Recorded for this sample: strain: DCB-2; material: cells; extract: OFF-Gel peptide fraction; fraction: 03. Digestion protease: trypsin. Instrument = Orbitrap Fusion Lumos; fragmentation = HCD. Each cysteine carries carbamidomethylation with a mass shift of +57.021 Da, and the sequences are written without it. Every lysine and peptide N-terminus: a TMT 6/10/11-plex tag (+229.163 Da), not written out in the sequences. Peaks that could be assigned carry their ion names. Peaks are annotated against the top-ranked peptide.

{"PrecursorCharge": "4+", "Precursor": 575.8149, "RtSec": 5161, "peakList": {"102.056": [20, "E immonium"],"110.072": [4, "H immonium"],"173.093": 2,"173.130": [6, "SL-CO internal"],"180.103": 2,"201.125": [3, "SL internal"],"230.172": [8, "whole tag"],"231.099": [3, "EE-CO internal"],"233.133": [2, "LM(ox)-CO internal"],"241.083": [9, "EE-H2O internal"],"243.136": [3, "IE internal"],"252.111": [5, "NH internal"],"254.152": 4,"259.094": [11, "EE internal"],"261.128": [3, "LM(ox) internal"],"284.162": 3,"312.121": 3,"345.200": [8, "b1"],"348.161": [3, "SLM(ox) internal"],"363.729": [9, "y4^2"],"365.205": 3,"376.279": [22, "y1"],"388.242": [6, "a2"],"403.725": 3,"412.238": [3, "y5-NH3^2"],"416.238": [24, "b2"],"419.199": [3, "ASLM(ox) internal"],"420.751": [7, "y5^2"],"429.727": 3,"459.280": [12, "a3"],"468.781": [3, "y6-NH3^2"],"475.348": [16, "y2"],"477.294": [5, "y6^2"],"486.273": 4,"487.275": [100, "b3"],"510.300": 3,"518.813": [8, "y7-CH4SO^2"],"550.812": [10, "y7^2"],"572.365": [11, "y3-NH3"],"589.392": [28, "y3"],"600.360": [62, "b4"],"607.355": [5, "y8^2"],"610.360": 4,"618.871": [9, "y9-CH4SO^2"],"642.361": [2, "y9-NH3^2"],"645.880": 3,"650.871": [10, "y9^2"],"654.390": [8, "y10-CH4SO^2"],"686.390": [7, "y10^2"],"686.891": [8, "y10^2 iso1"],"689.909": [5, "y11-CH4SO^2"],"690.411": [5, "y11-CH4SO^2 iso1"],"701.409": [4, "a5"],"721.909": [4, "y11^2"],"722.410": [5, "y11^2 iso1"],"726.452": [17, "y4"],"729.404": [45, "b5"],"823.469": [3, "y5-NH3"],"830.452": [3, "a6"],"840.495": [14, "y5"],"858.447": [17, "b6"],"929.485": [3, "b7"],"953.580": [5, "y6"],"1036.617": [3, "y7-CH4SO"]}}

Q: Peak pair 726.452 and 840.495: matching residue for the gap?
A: The gap is 114.043, which matches asparagine (N), residue mass 114.043.

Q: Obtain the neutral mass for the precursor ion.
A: That works out to 2299.230 Da: (m/z − 1.00728) × 4.

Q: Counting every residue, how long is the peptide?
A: 17 residues long.

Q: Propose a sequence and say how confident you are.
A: DAAIEEAASLM(ox)INHNVK (99%)

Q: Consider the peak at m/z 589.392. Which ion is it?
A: m/z 589.392 is labelled y3, which refers to the last 3 residues (NVK), charge 1+.

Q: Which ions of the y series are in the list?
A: y1, y2, y3, y4, y5, y6, y7, y8, y9, y10 and y11.

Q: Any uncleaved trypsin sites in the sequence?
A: There are none.

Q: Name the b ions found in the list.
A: b1, b2, b3, b4, b5, b6 and b7.